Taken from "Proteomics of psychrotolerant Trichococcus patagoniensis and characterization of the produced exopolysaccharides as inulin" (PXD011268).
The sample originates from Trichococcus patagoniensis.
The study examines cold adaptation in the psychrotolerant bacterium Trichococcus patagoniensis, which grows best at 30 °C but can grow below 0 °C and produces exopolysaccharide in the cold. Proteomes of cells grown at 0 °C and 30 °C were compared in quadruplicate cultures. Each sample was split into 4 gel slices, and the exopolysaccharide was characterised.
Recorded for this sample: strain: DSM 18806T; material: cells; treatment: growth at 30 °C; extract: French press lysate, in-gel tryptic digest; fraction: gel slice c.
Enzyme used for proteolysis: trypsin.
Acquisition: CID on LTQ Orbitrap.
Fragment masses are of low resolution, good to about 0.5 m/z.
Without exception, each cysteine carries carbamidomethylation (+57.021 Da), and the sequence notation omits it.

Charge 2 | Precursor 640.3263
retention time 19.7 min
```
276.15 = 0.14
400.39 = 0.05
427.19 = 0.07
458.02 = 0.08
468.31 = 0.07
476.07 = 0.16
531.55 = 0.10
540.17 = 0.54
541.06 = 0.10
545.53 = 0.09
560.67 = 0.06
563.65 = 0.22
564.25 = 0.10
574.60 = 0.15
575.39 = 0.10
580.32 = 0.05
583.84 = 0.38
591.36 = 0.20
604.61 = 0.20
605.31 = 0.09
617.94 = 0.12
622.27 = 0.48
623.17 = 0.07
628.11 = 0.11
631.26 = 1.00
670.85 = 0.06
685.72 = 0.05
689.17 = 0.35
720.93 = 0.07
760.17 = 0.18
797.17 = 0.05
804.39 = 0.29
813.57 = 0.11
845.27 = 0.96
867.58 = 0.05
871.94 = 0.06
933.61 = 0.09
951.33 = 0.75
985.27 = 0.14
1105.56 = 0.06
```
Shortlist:
#1 LSKFDEFHTR: 0.99
PTMs: none; Error: +1.8 ppm; Intensity explained: 50%; Bonds covered: 8 of 9; From protein: ATP-dependent 6-phosphofructokinase (pfkA, A0A2T5ILH8); Measured neutral mass: 1278.638 Da; Order not shown by the fragments: E6-F7
What each peak is:
- 276.15: y2
- 689.17: y5
- 804.39: y6
- 951.33: y7
- 540.17: y8(2+)
- 583.84: y9(2+)
- 591.36: b5
- 867.58: b7
- 1105.56: b9
- 458.02: b4-H2O
- 476.07: b4 or y7(2+)
- 631.26: precursor-H2O(2+)